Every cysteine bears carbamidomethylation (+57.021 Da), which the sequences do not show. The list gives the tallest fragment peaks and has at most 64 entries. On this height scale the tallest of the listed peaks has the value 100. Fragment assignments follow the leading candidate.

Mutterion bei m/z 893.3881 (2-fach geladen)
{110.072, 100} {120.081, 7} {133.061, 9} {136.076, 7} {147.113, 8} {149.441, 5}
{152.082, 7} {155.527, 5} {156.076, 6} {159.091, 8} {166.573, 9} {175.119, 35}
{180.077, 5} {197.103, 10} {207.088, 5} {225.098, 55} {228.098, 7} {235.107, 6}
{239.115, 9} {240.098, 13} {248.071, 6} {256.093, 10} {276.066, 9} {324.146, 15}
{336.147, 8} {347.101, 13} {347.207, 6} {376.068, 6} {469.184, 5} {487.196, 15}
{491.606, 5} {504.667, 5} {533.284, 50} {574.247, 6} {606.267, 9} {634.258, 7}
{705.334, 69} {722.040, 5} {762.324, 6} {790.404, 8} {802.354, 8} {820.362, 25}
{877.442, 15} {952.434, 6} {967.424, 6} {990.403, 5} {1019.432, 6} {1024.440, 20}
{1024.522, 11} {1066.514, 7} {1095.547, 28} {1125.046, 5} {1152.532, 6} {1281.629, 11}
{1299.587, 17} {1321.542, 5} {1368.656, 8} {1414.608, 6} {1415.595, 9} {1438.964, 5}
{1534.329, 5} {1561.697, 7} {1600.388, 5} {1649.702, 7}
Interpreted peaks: 175.119 [y1], 347.207 [y3], 533.284 [y4], 705.334 [y6], 820.362 [y7], 967.424 [y8], 1024.440 [y9], 1299.587 [y11], 1414.608 [y12], 1561.697 [y13], 225.098 [b2], 487.196 [b4], 634.258 [b5], 762.324 [b6], 802.354 [y7-18], 207.088 [b2-18], 469.184 [b4-18], 197.103 [a2], 606.267 [a5], 235.107 [SF internal], 110.072 [immonium H], 120.081 [immonium F], 159.091 [immonium W]
Interpretation: HSFDFQGFN(deam)GDWTAR - confident, 99%
Mods: deamidation on N9
Molecular formula: C81H104N22O25
Calculated mass: 1784.7543 Da
Cleavages seen: 11 of 14
Protein: Ammonium transporter Rh type C (RHCG, Q9UBD6)
Protein positions: 374-388
Order taken from the database: H1-S2, G10-D11, T13-A14

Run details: The biological source of the sample is Homo sapiens. Fragmentation | HCD.